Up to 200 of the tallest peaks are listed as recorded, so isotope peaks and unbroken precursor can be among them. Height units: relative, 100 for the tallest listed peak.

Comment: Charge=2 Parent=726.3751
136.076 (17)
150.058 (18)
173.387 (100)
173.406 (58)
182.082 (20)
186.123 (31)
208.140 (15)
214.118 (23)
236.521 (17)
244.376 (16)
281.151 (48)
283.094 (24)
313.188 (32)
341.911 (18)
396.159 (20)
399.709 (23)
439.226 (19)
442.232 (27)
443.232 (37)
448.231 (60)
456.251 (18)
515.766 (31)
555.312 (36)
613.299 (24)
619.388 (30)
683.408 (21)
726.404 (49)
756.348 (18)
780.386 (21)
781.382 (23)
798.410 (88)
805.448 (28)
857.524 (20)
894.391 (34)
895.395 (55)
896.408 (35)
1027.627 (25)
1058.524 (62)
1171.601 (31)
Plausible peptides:
#1 QEAILENPYIVY | 99%
Chemical formula: C68H102N14O21 | Theoretical neutral mass: 1450.7344 Da | Backbone bonds with an ion: 6 of 11 | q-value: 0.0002 | From protein: Chaperonin GroEL (groEL2, A0A0D8FX83) | Position in protein: 209-220 | Protein's organism: Ferrimicrobium acidiphilum | Specificity: one end was not made by the enzyme | Order not fixed by the main ion series: Q1-I4, E6-N7, P8-Y9
Assignments: 136.076 [immonium Y]; 182.082 [y_1]; 281.151 [y_2]; 442.232 [b_4]; 555.312 [b_5]; 780.386 [b_7-H2O]; 781.382 [b_7-NH3]; 798.410 [b_7]; 1058.524 [b_9]; 1171.601 [b_10]

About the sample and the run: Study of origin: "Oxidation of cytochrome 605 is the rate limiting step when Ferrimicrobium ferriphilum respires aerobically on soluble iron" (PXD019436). In terms of species, the sample is from Ferrimicrobium acidiphilum DSM 19497. The study asks which respiratory proteins let the acidophilic actinobacterium Ferrimicrobium acidiphilum oxidise extracellular ferrous iron, combining in situ absorbance kinetics on intact cells with genomic and proteomic analysis. For the proteome, a single cell pellet was digested and fractionated offline into 12 fractions, each analysed by LC-MS/MS. Recorded for this sample: run type: fraction series; strain: DSM 19497; material: cells; fraction: basic reverse phase fraction 08. Protein cleavage by trypsin. Spectra from Orbitrap Fusion, fragmentation method HCD.